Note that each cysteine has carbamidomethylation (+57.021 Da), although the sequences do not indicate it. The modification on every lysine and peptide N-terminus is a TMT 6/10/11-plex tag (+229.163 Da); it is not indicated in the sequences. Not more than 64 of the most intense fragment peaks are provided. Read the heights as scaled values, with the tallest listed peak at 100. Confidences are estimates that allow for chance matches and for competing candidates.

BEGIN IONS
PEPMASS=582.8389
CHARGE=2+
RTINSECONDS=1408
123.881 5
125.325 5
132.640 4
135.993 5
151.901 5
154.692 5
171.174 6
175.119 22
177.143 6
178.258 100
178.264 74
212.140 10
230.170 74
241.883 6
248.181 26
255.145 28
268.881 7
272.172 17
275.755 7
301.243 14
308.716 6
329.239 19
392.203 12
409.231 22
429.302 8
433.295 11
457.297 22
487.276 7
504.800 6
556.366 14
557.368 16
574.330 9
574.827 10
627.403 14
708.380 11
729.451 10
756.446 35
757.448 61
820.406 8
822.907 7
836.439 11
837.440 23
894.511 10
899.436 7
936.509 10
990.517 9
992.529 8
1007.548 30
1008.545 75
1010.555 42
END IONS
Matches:
1. VQVAEHPR, 0.99
Mods: only the fixed ones
Calculated mass: 1163.6614 Da
Precursor mass error: +1.6 ppm
Explained intensity: 36%
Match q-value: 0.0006
Annotated peaks: 175.12 y_1, 272.17 y_2, 409.23 y_3, 708.38 y_6, 836.44 y_7, 329.24 b_1, 457.30 b_2, 556.37 b_3, 627.40 b_4, 756.45 b_5, 255.15 y_2-NH3, 392.20 y_3-NH3, 301.24 a_1, 429.30 a_2, 574.33 p-NH3²⁺, 230.17 tag ion, 574.83 p-NH3²⁺ iso1

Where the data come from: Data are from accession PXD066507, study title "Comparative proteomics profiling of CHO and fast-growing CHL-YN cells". Sample source (organism): Cricetulus griseus. RIPA lysis, DTT/iodoacetamide, SP3 cleanup, on-bead trypsin digestion, TMT10plex labelling, pooling, basic reversed-phase fractionation into 24 fractions; nanoLC C18 90 min gradient, Orbitrap Fusion Lumos, data-dependent top-15 HCD MS2. Experimental condition: tmt channels: CHO-K1-IgG cells, CHL-YN-IgG cells, lung tissue (triplicates); fraction: 23. The peptides result from digestion with trypsin. Spectra were recorded on Orbitrap Fusion Lumos using HCD fragmentation.